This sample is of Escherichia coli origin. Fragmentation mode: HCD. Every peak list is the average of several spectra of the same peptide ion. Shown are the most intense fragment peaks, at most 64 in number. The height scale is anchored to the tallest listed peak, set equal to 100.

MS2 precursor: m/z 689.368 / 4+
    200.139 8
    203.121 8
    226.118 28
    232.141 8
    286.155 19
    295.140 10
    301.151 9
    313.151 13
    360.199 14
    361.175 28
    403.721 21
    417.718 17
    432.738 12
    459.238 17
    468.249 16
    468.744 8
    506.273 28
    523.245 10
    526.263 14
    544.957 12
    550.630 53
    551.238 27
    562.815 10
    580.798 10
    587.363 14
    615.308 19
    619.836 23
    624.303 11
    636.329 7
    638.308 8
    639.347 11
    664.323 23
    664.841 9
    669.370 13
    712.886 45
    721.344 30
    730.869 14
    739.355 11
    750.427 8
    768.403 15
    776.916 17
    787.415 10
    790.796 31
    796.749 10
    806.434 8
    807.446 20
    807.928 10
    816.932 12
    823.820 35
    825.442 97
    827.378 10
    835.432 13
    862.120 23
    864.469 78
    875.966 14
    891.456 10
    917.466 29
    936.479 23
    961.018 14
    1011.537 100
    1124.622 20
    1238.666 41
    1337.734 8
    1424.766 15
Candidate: AVPVC[Carbamidomethyl]GHLGLTPQSVNIFGGYKVQGR, very strong, 99%
Mods: carbamidomethylation on C5
Chemical formula: C123H196N36O34S
Theoretical neutral mass: 2753.4435 Da
Share of listed intensity explained: 71%
Source protein: 3-methyl-2-oxobutanoate hydroxymethyltransferase (panB, P31057)
Protein positions: 130-155
Peak labels: int PQ = 226.118, y2 = 232.141, int PQS-H2O = 295.140, int SVN = 301.151, int PQS = 313.151, y3 = 360.199, b7++ = 361.175, b8++ = 417.718, y8++ = 432.738, y9++ = 506.273, int PQSVN = 526.263, y15+++ = 550.630, int PVC[Carbamidomethyl]GH = 551.238, y10++ = 562.815, y5 = 587.363, y11++ = 619.836, int PQSVNI = 639.347, int PVC[Carbamidomethyl]GHL = 664.323, y12++ = 669.370, y13++ = 712.886, b7 = 721.344, y6 = 750.427, y14-NH3++ = 768.403, y14++ = 776.916, y22+++ = 796.749, y7 = 807.446, y15-NH3++ = 816.932, y15++ = 825.442, y24+++ = 862.120, y8 = 864.469, y16++ = 875.966, b9 = 891.456, y18++ = 961.018, y9 = 1011.537, y10 = 1124.622, y11 = 1238.666, y12 = 1337.734, y13 = 1424.766